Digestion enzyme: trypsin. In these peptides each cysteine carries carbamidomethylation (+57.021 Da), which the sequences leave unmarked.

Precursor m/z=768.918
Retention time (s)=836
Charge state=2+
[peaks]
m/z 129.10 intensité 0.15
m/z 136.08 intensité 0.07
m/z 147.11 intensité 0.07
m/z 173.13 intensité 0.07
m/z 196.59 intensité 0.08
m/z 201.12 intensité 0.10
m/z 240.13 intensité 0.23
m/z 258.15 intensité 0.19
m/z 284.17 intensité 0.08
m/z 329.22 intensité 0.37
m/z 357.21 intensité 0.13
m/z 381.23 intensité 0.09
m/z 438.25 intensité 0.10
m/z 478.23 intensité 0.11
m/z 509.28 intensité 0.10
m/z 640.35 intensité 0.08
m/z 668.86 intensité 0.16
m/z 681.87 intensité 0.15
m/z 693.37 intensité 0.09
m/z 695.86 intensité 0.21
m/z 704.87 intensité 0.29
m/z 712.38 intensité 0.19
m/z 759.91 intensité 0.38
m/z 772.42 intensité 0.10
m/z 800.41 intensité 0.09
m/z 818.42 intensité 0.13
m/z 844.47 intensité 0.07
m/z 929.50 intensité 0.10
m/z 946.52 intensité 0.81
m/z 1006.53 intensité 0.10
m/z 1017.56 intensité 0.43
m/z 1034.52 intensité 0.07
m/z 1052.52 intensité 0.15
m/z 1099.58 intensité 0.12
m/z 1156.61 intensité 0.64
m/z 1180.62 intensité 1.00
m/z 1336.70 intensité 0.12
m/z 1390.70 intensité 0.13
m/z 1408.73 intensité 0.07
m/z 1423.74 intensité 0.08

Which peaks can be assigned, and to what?
147.11,y1
284.17,y2
381.23,y3
438.25,y4
509.28,y5
693.37,y7
946.52,y9
1017.56,y10
1180.62,y11
640.35,y12 2+
1336.70,y13
668.86,y13 2+
1423.74,y14
712.38,y14 2+
201.12,b2
258.15,b3
357.21,b4
844.47,b8
1099.58,b11
1156.61,b12
1390.70,b14
695.86,b14 2+
129.10,y1-H2O
929.50,y9-NH3
240.13,b3-H2O
173.13,a2
329.22,a4
759.91,parent-H2O 2+
136.08,Imm-Y

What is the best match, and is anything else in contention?
LSGVYAPRPSAGPHK [very strong]

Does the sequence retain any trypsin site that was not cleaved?
No, none.